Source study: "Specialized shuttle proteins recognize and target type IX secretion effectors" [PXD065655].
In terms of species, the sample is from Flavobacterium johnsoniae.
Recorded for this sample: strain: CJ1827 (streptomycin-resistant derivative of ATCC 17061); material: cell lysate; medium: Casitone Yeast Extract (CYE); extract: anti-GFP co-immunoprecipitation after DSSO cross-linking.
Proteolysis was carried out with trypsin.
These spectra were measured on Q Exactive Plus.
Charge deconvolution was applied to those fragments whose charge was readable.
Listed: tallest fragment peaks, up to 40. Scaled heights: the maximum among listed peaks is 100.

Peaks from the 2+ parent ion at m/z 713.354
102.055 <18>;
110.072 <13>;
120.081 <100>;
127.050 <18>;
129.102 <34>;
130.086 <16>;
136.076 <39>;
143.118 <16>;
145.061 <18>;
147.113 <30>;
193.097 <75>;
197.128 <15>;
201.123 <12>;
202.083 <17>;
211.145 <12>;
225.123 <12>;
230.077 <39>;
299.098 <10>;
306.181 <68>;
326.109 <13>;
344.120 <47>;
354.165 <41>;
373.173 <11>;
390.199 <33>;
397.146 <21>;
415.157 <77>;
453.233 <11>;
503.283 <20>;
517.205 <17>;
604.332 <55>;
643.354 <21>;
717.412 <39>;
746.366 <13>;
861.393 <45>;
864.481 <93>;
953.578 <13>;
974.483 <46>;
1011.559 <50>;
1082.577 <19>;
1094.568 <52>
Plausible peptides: {"D(cam)GNAFFITLNEK": 0.55, "(cam)-DGNAFFITLNEK": 0.20}
The site of the modification is ambiguous.
Observed mass: 1424.693 Da
What each peak is for the leading candidate:
102.06: E immonium
120.08: F immonium
129.10: y1-H2O
130.09: y1-NH3
145.06: a1
147.11: y1
202.08: a2
230.08: b2
326.11: b3-H2O
344.12: b3
373.17: y3-NH3
390.20: y3
397.15: b4-H2O
415.16: b4
503.28: y4
604.33: y5
717.41: y6
864.48: y7
1011.56: y8
1082.58: y9